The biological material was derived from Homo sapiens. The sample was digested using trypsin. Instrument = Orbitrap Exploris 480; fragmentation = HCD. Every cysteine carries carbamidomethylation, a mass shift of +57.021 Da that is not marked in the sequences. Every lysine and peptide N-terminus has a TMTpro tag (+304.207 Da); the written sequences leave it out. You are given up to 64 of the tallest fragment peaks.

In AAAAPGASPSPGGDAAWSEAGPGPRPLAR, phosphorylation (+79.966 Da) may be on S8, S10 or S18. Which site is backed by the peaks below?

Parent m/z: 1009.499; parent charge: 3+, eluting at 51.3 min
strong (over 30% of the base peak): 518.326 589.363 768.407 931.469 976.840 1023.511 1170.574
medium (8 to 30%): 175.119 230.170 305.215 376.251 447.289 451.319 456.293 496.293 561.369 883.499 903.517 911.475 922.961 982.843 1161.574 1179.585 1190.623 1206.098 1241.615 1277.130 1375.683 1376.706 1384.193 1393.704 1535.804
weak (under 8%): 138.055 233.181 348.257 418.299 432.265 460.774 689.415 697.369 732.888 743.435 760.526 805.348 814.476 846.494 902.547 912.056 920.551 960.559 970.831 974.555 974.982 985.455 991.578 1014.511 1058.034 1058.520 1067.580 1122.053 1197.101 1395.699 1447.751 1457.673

The modified residue is S8: AAAAPGAS(+79.97)PSPGGDAAWSEAGPGPRPLAR. Supporting ion data: y_20 2+ at 974.982 and y_21 2+ at 1023.511. Fit: S8, not S10. The modification must be on S8, not on S18, to fit y_15 2+ at 768.407, y_19 2+ at 931.469 and y_21 2+ at 1023.511.

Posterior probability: 98%
Annotated peaks: 175.119 is y_1 | 305.215 is intact tag | 348.257 is a_1 | 376.251 is b_1 | 432.265 is y_8 2+ | 447.289 is b_2 | 456.293 is y_4 | 460.774 is y_9 2+ | 496.293 is y_10 2+ | 518.326 is b_3 | 561.369 is a_4 | 589.363 is b_4 | 697.369 is y_13 2+ | 732.888 is y_14 2+ | 743.435 is b_6 | 768.407 is y_15 2+ | 814.476 is b_7 | 846.494 is y_8-NH3 | 883.499 is b_8-H3PO4 | 903.517 is y_9-NH3 | 922.961 is y_19-NH3 2+ | 931.469 is y_19 2+ | 974.555 is y_10-NH3 | 974.982 is y_20 2+ | 976.840 is p-H3PO4 3+ | 991.578 is y_10 | 1014.511 is y_21-H2O 2+ | 1023.511 is y_21 2+ | 1067.580 is b_10-H3PO4 | 1122.053 is y_24-H3PO4 2+ | 1170.574 is y_25-H3PO4 2+ | 1190.623 is y_12-NH3 | 1206.098 is y_26-H3PO4 2+ | 1241.615 is y_27-H3PO4 2+ | 1277.130 is y_28-H3PO4 2+ | 1376.706 is y_13-NH3 | 1393.704 is b_14-H3PO4 | 1447.751 is y_14-NH3 | 1535.804 is y_15